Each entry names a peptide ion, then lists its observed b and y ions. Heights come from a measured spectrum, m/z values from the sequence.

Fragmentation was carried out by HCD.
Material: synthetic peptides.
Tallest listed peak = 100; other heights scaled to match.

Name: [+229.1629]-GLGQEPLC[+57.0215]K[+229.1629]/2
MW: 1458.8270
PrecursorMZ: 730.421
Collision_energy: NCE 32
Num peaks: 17
287.192 18 b1
373.725 2 y4²⁺
376.276 21 y1
400.276 22 b2
457.297 13 b3
536.306 24 y2
585.356 27 b4
649.390 4 y3
714.398 74 b5
746.443 100 y4
811.451 6 b6
875.486 15 y5
924.535 11 b7
1003.544 5 y6
1060.566 22 y7
1084.566 9 b8
1173.650 7 y8

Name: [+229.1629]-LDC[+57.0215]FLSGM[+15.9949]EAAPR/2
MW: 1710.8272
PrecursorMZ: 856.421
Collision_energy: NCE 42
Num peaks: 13
175.119 46 y1
272.172 49 y2
343.209 19 y3
343.254 54 b1
414.246 70 y4
458.281 100 b2
543.289 19 y5
618.312 43 b3
765.380 53 b4
878.464 24 b5
947.461 4 y9
965.496 12 b6
1022.518 16 b7

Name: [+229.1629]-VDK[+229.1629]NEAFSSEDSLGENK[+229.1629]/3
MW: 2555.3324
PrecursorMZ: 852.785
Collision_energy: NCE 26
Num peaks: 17
376.276 17 y1
444.266 33 b2
490.319 33 y2
522.808 33 b5²⁺
558.327 33 b6²⁺
631.861 50 b7²⁺
675.377 33 b8²⁺
676.383 100 y4
718.893 17 b9²⁺
783.414 33 b10²⁺
789.467 17 y5
840.928 100 b11²⁺
876.499 50 y6
884.444 50 b12²⁺
940.986 50 b13²⁺
991.526 17 y7
1034.018 17 b15²⁺

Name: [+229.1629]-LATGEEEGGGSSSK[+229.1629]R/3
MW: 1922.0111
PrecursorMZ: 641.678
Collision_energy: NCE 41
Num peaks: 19
175.119 67 y1
343.254 81 b1
414.291 42 b2
425.751 9 y6²⁺
482.772 79 y8²⁺
515.339 39 b3
547.294 43 y9²⁺
572.361 35 b4
611.815 31 y10²⁺
701.403 75 b5
704.847 29 y12²⁺
755.371 66 y13²⁺
790.889 100 y14²⁺
830.446 52 b6
874.957 35 b14²⁺
959.488 24 b7
964.537 34 y8
1093.580 9 y9
1222.623 11 y10

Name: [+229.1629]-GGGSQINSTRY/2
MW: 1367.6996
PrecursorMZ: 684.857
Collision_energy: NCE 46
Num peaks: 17
182.081 3 y1
287.192 8 b1
338.182 8 y2
344.213 6 b2
401.235 19 b3
439.230 5 y3
488.267 41 b4
526.262 8 y4
594.320 2 b10²⁺
616.325 100 b5
640.305 5 y5
729.409 17 b6
753.389 4 y6
843.452 12 b7
881.448 2 y7
930.484 4 b8
1082.522 2 y10

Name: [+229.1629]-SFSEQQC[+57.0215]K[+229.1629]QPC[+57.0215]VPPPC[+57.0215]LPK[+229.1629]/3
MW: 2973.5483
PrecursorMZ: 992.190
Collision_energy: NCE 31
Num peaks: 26
317.202 5 b1
376.276 8 y1
422.252 5 y5²⁺
470.778 18 y6²⁺
473.328 32 y2
519.304 55 y7²⁺
586.413 5 y3
680.345 8 b4
727.379 11 b8²⁺
791.408 53 b9²⁺
808.404 5 b5
843.496 18 y5
919.950 55 b11²⁺
936.462 5 b6
940.549 29 y6
969.484 100 b12²⁺
1018.011 11 b13²⁺
1020.054 3 y13²⁺
1037.602 95 y7
1084.083 3 y14²⁺
1136.670 5 y8
1148.112 3 y15²⁺
1251.621 3 b17²⁺
1393.753 11 y10
1581.810 8 b9
1937.961 5 b12

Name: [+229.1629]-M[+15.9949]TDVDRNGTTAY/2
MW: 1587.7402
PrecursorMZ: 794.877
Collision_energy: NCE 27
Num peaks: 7
593.280 40 b3
704.340 40 b11²⁺
782.379 100 y7
807.376 40 b5
996.474 80 y9
1111.501 40 y10
1212.549 20 y11

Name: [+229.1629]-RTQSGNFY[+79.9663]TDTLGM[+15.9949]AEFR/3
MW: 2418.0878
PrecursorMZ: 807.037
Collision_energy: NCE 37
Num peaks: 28
175.119 45 y1
193.639 6 b1²⁺
244.163 3 b2²⁺
308.192 11 b3²⁺
322.187 84 y2
351.708 8 b4²⁺
380.219 15 b5²⁺
386.271 13 b1
420.208 3 y7²⁺
437.241 83 b6²⁺
451.230 12 y3
510.775 65 b7²⁺
522.267 31 y4
615.378 8 b3
632.290 57 b8²⁺
682.814 15 b9²⁺
702.410 3 b4
726.324 31 y6
740.327 100 b10²⁺
790.851 18 b11²⁺
839.408 16 y7
847.393 7 b12²⁺
873.474 28 b6
875.904 17 b13²⁺
940.456 14 y8
1020.542 7 b7
1055.483 6 y9
1156.530 6 y10